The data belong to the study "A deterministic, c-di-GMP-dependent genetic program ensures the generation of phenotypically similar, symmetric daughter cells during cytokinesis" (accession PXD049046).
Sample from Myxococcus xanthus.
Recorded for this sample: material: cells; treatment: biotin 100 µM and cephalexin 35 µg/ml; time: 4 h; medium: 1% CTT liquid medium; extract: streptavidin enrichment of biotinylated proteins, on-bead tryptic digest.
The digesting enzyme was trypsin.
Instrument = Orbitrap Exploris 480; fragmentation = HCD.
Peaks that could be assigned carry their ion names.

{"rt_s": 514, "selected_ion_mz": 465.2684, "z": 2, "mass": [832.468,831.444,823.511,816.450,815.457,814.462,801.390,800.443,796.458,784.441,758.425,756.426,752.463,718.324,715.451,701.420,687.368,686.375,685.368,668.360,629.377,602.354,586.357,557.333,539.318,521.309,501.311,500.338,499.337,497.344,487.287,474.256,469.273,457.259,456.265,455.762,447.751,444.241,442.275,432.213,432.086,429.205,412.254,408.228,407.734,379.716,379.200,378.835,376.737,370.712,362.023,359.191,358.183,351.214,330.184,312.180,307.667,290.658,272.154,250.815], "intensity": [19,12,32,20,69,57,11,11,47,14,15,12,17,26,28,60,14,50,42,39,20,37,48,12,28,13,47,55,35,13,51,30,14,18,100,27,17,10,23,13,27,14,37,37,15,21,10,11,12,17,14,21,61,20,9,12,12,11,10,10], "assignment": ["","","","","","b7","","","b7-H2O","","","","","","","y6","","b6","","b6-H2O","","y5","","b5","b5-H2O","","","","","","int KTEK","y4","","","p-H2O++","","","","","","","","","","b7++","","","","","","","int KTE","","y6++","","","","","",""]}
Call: EVVKTEKP [confident, 99%]
Modifications: none
Elemental formula: C41H72N10O14
Error: -0.8 ppm
Share of listed intensity explained: 36%
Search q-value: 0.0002
Protein match: UTP--glucose-1-phosphate uridylyltransferase (BHS09_07035, A0AAE6KR11)